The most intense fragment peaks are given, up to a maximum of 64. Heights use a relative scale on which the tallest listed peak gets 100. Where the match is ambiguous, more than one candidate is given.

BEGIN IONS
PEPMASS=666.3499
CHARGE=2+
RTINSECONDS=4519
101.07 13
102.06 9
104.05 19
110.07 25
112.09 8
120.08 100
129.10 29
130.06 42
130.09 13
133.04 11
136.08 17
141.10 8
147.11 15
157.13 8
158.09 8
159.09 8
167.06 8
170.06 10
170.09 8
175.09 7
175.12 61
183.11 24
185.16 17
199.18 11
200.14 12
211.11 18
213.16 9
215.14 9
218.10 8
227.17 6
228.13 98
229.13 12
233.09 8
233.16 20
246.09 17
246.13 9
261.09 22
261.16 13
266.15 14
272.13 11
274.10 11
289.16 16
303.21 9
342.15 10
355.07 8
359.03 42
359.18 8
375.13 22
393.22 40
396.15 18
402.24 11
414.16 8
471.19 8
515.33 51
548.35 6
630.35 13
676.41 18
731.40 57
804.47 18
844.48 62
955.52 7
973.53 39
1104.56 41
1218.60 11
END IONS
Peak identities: 102.06 (imm E) | 104.05 (imm M) | 112.09 (imm R-NH3) | 158.09 (y1-NH3) | 175.12 (y1) | 199.18 (internal LI-CO) | 200.14 (a2) | 211.11 (b2-NH3) | 215.14 (internal IT) | 218.10 (internal NM-CO) | 227.17 (internal LI) | 228.13 (b2) | 233.09 (internal ME-CO) | 246.09 (internal NM) | 261.09 (internal ME) | 272.13 (y2-NH3) | 289.16 (y2) | 342.15 (b3-NH3) | 359.18 (b3) | 375.13 (internal NME) | 402.24 (y3) | 471.19 (b4-NH3) | 515.33 (y4) | 630.35 (y5) | 731.40 (y6) | 844.48 (y7) | 955.52 (y8-H2O) | 973.53 (y8) | 1104.56 (y9) | 1218.60 (y10)
Possible peptides:
* INMEITDLINR, probability 0.99
Modifications: none; Chemical formula: C56H98N16O19S; Error: -4.7 ppm; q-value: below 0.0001; Species: Nitrospira moscoviensis; Measured neutral mass: 1330.685 Da

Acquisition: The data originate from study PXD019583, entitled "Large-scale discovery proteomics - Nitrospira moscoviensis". The sample derives from Nitrospira moscoviensis. The sample: run type: fraction series; strain: M-1; genome: NZ_CP011801.1; material: cells; medium: NOB mineral salts medium with nitrite; setting: membrane bioreactor, steady state; extract: soluble protein fraction, high pH reversed-phase fractionated; fraction: high pH fraction 6. Cleavage enzyme: trypsin. Measured on Q Exactive.